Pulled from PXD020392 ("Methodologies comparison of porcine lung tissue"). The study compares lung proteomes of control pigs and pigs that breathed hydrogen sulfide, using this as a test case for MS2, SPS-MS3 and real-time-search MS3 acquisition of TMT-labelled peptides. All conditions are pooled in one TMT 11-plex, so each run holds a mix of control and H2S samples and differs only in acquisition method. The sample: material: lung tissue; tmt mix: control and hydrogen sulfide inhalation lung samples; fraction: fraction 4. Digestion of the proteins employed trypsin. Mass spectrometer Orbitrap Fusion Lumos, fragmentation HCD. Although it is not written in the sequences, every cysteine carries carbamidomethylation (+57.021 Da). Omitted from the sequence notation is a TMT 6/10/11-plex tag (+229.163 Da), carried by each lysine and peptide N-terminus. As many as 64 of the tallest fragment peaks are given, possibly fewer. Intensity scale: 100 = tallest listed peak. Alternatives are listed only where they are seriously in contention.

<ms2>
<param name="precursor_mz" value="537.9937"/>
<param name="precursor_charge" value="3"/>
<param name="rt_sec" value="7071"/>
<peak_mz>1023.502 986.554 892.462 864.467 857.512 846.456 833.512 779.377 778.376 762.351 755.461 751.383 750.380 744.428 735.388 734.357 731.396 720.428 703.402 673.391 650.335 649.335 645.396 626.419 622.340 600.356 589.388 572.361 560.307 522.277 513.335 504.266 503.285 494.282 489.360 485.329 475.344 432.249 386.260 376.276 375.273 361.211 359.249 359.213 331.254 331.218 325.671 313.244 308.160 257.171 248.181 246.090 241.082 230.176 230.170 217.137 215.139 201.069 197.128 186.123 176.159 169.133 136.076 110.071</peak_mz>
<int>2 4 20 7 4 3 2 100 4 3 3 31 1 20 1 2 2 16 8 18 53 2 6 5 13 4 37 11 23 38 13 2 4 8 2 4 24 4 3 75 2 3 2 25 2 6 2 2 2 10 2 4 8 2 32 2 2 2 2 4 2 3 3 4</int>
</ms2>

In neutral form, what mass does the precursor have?
1610.959 Da [(m/z − 1.00728) × 3].

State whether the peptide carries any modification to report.
No, none.

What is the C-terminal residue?
K, that is, lysine.

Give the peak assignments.
- y1, 376.276
- y2, 513.335
- y2 2+, 257.171
- y3, 626.419
- y4, 755.461
- b1, 361.211
- b2, 432.249
- b3, 503.285
- b4, 560.307
- b5, 673.391
- b6, 744.428
- b7, 857.512
- b8, 986.554
- y1-NH3, 359.249
- a5, 645.396
- Imm-H, 110.071
- tag ion, 230.170

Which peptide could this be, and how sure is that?
MAAGIALELHK
Est. probability: 0.99
Alternative assignments: none
Further peaks fit a co-eluting peptide: EYQELMNVK [z=3] - y2 475.344, b2 522.277, y3 589.388, b3 650.335, y4 720.428, b4 779.377, y5 833.512, b5 892.462, b6 1023.502